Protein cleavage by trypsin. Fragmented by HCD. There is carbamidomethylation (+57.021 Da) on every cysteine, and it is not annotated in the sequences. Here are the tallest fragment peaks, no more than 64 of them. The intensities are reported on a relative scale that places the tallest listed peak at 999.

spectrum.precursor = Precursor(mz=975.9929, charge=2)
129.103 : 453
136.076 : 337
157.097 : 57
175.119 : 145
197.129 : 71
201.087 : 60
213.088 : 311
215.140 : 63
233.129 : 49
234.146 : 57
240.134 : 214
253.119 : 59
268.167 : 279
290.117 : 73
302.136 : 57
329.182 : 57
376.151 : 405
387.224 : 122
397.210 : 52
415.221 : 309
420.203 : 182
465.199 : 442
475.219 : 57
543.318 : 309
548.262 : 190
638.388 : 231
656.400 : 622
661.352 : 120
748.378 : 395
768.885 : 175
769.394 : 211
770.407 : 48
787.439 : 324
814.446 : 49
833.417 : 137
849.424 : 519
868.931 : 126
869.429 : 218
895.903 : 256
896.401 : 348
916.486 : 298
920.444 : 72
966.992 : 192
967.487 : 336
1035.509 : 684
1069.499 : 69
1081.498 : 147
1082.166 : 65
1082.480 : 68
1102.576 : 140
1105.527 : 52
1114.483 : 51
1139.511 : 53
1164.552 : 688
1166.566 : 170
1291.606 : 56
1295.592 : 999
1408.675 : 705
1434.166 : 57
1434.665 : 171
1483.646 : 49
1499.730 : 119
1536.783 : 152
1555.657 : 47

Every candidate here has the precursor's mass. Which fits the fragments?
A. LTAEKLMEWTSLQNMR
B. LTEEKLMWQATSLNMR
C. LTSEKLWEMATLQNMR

LTAEKLMEWTSLQNMR, choice A.

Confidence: very strong, 99%
Fragment ions:
1295.59 y10
1408.68 y11
1164.55 y9
1035.51 y8
656.40 b6
849.42 y7
748.38 y6
967.49 parent-NH3++
787.44 b7
543.32 b5
415.22 b4
916.49 b8
268.17 b3-H2O
638.39 b6-H2O
869.43 y14++ 13C
966.99 parent-H2O++
548.26 y4
420.20 y3
768.89 y12++
1536.78 y12
175.12 y1
1102.58 b9
833.42 y13++
868.93 y14++
387.22 a4
661.35 y5
197.13 b2-H2O
215.14 b2
201.09 internal AE
302.14 internal TAE
329.18 internal AEK
397.21 b4-H2O
770.41 b7-NH3